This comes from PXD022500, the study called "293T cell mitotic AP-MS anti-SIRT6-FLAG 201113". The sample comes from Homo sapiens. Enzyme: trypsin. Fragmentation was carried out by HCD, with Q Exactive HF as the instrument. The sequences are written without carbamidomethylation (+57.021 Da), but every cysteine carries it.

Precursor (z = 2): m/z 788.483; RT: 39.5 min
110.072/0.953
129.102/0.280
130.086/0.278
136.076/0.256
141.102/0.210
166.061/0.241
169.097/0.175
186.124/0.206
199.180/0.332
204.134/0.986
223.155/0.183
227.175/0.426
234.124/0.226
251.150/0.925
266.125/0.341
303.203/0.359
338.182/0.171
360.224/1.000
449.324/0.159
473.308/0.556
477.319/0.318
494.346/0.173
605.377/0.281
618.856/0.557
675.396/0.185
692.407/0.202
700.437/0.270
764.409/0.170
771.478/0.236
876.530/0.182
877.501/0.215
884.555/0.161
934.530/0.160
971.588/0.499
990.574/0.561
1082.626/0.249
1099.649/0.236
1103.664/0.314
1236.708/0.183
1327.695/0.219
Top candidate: no reliable match
Measured neutral mass: 1574.951 Da